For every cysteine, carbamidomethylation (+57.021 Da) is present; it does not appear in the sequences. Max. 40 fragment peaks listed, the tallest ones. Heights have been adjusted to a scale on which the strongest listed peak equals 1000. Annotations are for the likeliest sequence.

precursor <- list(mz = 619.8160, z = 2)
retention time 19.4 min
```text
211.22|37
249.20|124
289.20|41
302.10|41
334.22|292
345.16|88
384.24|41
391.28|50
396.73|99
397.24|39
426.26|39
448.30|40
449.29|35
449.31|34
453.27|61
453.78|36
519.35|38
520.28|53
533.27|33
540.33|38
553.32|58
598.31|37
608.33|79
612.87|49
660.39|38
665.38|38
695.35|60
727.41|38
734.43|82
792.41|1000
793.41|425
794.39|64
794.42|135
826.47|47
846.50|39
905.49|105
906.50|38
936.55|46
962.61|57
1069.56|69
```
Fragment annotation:
448.30 → y4
608.33 → y5 +C
695.35 → y6 +S
792.41 → y7 +P
396.73 → y7++
905.49 → y8 +L
453.27 → y8++
334.22 → b3 +GLY
793.41 → y7 M+1
906.50 → y8 M+1
Putative peptide: GLYLPSCLGMK - 99%
PTMs: only the fixed ones; Formula: C55H91N13O15S2; Calculated mass: 1237.6199 Da; Precursor mass error: -2.0 ppm; Source protein: 3,2-trans-enoyl-CoA isomerase (ECI1, Q05871); Observed mass: 1237.617 Da

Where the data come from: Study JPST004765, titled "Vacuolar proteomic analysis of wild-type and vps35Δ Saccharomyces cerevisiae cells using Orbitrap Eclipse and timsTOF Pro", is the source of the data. The origin of the sample is Saccharomyces cerevisiae. For digestion, trypsin was used. Fragment tolerance: 0.5 m/z.